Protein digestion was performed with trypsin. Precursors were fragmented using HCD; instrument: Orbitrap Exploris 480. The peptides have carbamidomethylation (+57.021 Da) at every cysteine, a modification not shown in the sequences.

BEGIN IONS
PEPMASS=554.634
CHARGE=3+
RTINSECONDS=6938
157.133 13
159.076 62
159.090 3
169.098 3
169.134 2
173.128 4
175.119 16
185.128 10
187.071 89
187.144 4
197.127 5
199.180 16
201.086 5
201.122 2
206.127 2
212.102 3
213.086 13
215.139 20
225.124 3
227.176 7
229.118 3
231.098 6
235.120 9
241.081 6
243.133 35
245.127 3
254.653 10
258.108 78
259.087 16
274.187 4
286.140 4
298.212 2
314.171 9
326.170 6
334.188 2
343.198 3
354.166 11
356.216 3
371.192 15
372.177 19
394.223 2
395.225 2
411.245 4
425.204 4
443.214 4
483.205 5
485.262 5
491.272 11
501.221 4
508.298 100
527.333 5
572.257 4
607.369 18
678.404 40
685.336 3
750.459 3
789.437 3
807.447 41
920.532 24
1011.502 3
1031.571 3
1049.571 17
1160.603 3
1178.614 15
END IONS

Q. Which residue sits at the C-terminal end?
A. That is arginine (R).

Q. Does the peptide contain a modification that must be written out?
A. No, nothing to report.

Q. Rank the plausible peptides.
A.
1) DAALIEELEAVPHVR (99%)

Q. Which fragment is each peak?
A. 175.12 y1, 274.19 y2, 411.25 y3, 206.13 y3 2+, 508.30 y4, 254.65 y4 2+, 607.37 y5, 678.40 y6, 807.45 y7, 920.53 y8, 1049.57 y9, 1178.61 y10, 187.07 b2, 258.11 b3, 371.19 b4, 394.22 y3-NH3, 491.27 y4-NH3, 789.44 y7-H2O, 395.23 y7-H2O 2+, 1031.57 y9-H2O, 1160.60 y10-H2O, 159.08 a2, 343.20 a4, 157.13 int. AL-CO, 169.13 int. VP-CO, 185.13 int. AL, 197.13 int. VP, 199.18 int. LI-CO, 201.09 int. EA, 215.14 int. IE-CO, 225.12 int. IE-H2O, 227.18 int. LI, 235.12 int. PH, 243.13 int. IE, 298.21 int. ALI, 314.17 int. LEA, 334.19 int. VPH, 354.17 int. IEE-H2O, 356.22 int. LIE, 372.18 int. IEE, 443.21 int. ELEA, 485.26 int. LIEE, 501.22 int. EELE

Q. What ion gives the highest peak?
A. That peak, m/z 508.298, is y4: the last 4 residues (PHVR), charge 1+.